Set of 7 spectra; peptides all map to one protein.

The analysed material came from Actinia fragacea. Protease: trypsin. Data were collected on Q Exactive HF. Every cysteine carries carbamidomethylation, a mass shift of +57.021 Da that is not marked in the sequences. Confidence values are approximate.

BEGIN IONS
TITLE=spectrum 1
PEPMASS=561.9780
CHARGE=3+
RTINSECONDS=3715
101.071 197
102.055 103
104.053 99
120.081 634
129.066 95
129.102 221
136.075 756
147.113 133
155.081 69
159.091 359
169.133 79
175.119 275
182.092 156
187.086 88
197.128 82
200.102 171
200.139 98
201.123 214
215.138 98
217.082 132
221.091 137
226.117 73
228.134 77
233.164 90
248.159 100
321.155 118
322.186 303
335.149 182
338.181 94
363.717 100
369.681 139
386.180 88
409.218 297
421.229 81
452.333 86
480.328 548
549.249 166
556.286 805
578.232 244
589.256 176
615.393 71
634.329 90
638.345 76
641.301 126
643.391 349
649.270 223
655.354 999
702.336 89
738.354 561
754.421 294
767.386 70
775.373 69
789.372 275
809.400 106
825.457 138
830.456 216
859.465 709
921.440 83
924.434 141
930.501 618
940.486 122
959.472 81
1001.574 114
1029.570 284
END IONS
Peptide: RLPIYTDAVVFAYR
Confidence: 0.99
What each peak is: 175.119 y(1); 338.181 y(2); 409.218 y(3); 556.286 y(4); 655.354 y(5); 754.421 y(6); 825.457 y(7); 940.486 y(8); 480.328 b(4); 643.391 b(5); 859.465 b(7); 930.501 b(8); 1029.570 b(9); 321.155 y(2)-NH3; 363.717 b(6)-H2O²⁺; 421.229 b(7)-H2O²⁺; 452.333 a(4); 615.393 a(5); 1001.574 a(9); 217.082 int(TD); 120.081 imm(F); 136.075 imm(Y)

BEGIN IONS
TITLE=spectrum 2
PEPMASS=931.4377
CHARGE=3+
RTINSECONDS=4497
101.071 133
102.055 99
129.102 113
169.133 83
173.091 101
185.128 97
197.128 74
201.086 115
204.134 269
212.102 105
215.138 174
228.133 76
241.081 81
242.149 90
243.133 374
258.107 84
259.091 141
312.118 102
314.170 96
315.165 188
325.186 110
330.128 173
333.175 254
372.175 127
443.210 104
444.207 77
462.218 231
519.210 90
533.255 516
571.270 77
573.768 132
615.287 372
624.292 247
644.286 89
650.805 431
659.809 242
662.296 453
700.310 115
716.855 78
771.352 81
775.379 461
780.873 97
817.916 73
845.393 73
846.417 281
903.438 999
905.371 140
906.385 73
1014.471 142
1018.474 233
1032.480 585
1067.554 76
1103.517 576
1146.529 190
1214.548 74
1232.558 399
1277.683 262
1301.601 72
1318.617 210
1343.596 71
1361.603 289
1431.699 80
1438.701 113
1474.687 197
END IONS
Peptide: LEM[Oxidation]EKEELQTALEEAEGALEAEEGK
Confidence: 0.98
What each peak is: 204.134 y(2); 333.175 y(3); 462.218 y(4); 533.255 y(5); 662.296 y(6); 775.379 y(7); 846.417 y(8); 903.438 y(9); 1032.480 y(10); 1103.517 y(11); 1232.558 y(12); 1361.603 y(13); 1474.687 y(14); 243.133 b(2); 519.210 b(4); 1018.474 b(8); 1146.529 b(9); 573.768 b(9)²⁺; 624.292 b(10)²⁺; 1318.617 b(11); 659.809 b(11)²⁺; 1431.699 b(12); 780.873 b(13)²⁺; 845.393 b(14)²⁺; 129.102 y(1)-H2O; 315.165 y(3)-H2O; 444.207 y(4)-H2O; 644.286 y(6)-H2O; 1014.471 y(10)-H2O; 1214.548 y(12)-H2O; 1343.596 y(13)-H2O; 615.287 b(10)-H2O²⁺; 650.805 b(11)-H2O²⁺; 215.138 a(2); 173.091 int(TA); 185.128 int(AL); 201.086 int(EA); 241.081 int(EE-H2O); 242.149 int(LQ); 258.107 int(AEG); 259.091 int(EE); 312.118 int(EEA-H2O); 314.170 int(ALE); 330.128 int(EEA); 372.175 int(EEL); 443.210 int(ALEE); 101.071 imm(Q); 102.055 imm(E)

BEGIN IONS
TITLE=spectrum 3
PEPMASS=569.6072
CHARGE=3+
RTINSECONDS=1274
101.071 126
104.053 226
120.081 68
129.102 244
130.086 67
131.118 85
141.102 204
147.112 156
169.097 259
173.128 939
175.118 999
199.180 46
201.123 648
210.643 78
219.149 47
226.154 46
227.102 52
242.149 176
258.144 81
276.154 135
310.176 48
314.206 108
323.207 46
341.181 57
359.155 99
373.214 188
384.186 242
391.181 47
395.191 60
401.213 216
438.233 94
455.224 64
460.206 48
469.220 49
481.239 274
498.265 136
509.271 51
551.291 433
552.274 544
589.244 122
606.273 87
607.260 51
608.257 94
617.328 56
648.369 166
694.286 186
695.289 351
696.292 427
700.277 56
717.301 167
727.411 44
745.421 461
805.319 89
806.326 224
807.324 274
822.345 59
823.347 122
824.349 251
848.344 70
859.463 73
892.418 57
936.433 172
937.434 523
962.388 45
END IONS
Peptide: KDDTEQMNPPKFEK
Confidence: 0.99
What each peak is: 147.112 y(1); 276.154 y(2); 648.369 y(5); 745.421 y(6); 373.214 y(6)²⁺; 859.463 y(7); 359.155 b(3); 460.206 b(4); 589.244 b(5); 717.301 b(6); 848.344 b(7); 962.388 b(8); 129.102 y(1)-H2O; 130.086 y(1)-NH3; 258.144 y(2)-H2O; 727.411 y(6)-H2O; 227.102 b(2)-NH3; 700.277 b(6)-NH3; 101.071 imm(Q); 104.053 imm(M); 120.081 imm(F)
Looks chimeric with: SLLQSSEDEK [z=2] - 201.123 b(2); 314.206 b(3); 391.181 y(3); 694.286 y(6); 822.345 y(7)

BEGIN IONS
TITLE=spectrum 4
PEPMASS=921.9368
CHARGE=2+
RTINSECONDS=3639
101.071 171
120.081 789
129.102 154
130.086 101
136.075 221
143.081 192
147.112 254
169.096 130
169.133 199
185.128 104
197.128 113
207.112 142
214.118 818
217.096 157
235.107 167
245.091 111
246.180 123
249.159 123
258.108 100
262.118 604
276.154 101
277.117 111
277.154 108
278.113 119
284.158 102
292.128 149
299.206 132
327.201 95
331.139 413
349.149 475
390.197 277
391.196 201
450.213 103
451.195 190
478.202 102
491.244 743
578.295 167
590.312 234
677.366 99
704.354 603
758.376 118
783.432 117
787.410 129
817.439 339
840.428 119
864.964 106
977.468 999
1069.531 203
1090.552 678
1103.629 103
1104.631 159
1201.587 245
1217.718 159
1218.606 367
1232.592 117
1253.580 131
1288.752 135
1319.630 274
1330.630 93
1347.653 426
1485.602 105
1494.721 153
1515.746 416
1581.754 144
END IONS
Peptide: FNSFEQLCINVTNEK
Confidence: 0.99
What each peak is: 147.112 y(1); 276.154 y(2); 390.197 y(3); 491.244 y(4); 590.312 y(5); 704.354 y(6); 817.439 y(7); 977.468 y(8); 1090.552 y(9); 1218.606 y(10); 1347.653 y(11); 1494.721 y(12); 1581.754 y(13); 262.118 b(2); 349.149 b(3); 129.102 y(1)-H2O; 130.086 y(1)-NH3; 1201.587 y(10)-NH3; 1330.630 y(11)-NH3; 245.091 b(2)-NH3; 331.139 b(3)-H2O; 478.202 b(4)-H2O; 207.112 int(SF-CO); 214.118 int(NV); 217.096 int(SF-H2O); 235.107 int(SF); 258.108 int(EQ); 277.117 int(FE); 327.201 int(INV); 101.071 imm(Q); 120.081 imm(F)

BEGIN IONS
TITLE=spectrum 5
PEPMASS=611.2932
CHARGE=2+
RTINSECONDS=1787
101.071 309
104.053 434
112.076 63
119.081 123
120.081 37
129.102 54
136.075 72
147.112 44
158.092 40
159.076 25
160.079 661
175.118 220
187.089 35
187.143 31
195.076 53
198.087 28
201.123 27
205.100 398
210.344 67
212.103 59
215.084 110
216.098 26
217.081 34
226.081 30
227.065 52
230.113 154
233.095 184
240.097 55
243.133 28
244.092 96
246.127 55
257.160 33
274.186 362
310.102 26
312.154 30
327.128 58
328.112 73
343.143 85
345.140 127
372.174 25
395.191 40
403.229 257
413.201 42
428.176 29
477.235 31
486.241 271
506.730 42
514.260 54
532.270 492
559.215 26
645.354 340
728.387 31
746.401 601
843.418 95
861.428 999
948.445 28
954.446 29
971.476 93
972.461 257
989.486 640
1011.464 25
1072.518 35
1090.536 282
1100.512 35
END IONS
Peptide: MTQDTLEEVR
Confidence: 0.99
What each peak is: 175.118 y(1); 274.186 y(2); 403.229 y(3); 532.270 y(4); 645.354 y(5); 746.401 y(6); 861.428 y(7); 989.486 y(8); 1090.536 y(9); 233.095 b(2); 158.092 y(1)-NH3; 257.160 y(2)-NH3; 514.260 y(4)-H2O; 728.387 y(6)-H2O; 843.418 y(7)-H2O; 971.476 y(8)-H2O; 972.461 y(8)-NH3; 486.241 y(8)-H2O²⁺; 1072.518 y(9)-H2O; 215.084 b(2)-H2O; 343.143 b(3)-H2O; 559.215 b(5)-H2O; 205.100 a(2); 212.103 int(TQ-H2O); 216.098 int(QD-CO); 217.081 int(DT); 230.113 int(TQ); 243.133 int(LE); 244.092 int(QD); 327.128 int(TQD-H2O); 345.140 int(TQD); 372.174 int(LEE); 101.071 imm(Q); 104.053 imm(M)

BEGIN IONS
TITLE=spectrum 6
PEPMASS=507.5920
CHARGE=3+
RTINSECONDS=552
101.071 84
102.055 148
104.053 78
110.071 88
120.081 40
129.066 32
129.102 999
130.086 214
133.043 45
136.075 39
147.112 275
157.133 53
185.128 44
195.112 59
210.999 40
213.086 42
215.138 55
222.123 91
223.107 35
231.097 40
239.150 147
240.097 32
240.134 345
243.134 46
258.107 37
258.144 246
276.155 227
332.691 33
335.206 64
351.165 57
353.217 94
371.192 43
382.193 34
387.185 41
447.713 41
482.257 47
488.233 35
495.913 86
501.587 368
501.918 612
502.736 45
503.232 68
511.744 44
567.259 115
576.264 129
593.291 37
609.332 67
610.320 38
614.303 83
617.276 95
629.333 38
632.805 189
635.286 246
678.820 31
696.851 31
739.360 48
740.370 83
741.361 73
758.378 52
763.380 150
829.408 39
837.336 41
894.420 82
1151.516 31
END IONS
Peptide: QKIEQMKETEEK
Confidence: 0.99
What each peak is: 147.112 y(1); 276.155 y(2); 635.286 y(5); 763.380 y(6); 382.193 y(6)²⁺; 894.420 y(7); 447.713 y(7)²⁺; 511.744 y(8)²⁺; 1151.516 y(9); 576.264 y(9)²⁺; 632.805 y(10)²⁺; 696.851 y(11)²⁺; 758.378 b(6); 129.102 y(1)-H2O; 130.086 y(1)-NH3; 258.144 y(2)-H2O; 387.185 y(3)-H2O; 488.233 y(4)-H2O; 617.276 y(5)-H2O; 502.736 y(8)-H2O²⁺; 503.232 y(8)-NH3²⁺; 567.259 y(9)-H2O²⁺; 239.150 b(2)-H2O; 240.134 b(2)-NH3; 353.217 b(3)-NH3; 482.257 b(4)-NH3; 609.332 b(5)-H2O; 610.320 b(5)-NH3; 740.370 b(6)-H2O; 741.361 b(6)-NH3; 614.303 b(10)-H2O²⁺; 678.820 b(11)-H2O²⁺; 101.071 a(1); 501.587 precursor-H2O³⁺; 501.918 precursor-NH3³⁺; 213.086 int(ET-H2O); 215.138 int(IE-CO); 231.097 int(ET); 240.097 int(EQ-H2O); 243.134 int(IE); 258.107 int(EQ); 371.192 int(IEQ); 102.055 imm(E); 104.053 imm(M)

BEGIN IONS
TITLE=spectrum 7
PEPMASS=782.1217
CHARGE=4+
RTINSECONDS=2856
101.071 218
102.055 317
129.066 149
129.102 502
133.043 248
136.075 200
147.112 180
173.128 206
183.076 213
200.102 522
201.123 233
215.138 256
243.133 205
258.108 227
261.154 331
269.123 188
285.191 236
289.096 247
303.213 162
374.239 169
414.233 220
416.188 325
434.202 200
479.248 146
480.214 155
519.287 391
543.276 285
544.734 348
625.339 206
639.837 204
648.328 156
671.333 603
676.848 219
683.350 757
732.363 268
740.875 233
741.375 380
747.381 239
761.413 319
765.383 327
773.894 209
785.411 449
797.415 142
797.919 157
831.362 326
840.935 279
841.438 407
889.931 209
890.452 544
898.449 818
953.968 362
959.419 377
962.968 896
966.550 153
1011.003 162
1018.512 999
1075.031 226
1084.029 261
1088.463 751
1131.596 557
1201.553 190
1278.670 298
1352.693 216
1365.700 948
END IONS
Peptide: KGVEEQCQELEDSLQEEQNKVNHLNK
Confidence: 0.90
What each peak is: 147.112 y(1); 261.154 y(2); 374.239 y(3); 625.339 y(5); 966.550 y(8); 1352.693 y(11); 676.848 y(11)²⁺; 740.875 y(12)²⁺; 797.415 y(13)²⁺; 840.935 y(14)²⁺; 898.449 y(15)²⁺; 962.968 y(16)²⁺; 1084.029 y(18)²⁺; 285.191 b(3); 414.233 b(4); 543.276 b(5); 671.333 b(6); 831.362 b(7); 416.188 b(7)²⁺; 959.419 b(8); 480.214 b(8)²⁺; 1088.463 b(9); 544.734 b(9)²⁺; 1201.553 b(10); 129.102 y(1)-H2O; 732.363 y(12)-NH3²⁺; 889.931 y(15)-NH3²⁺; 953.968 y(16)-H2O²⁺; 1011.003 y(17)-NH3²⁺; 1075.031 y(18)-H2O²⁺; 173.128 int(SL-CO); 201.123 int(SL); 215.138 int(EL-CO); 243.133 int(EL); 258.108 int(EQ); 289.096 int(QC); 101.071 imm(Q); 102.055 imm(E); 133.043 imm(C(cam)); 741.375 y(12)²⁺ M+1; 797.919 y(13)²⁺ M+1; 841.438 y(14)²⁺ M+1

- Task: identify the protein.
  Myosin heavy chain, striated muscle-like isoform X1 (LOC116299520, A0A6P8IE54, Actinia tenebrosa).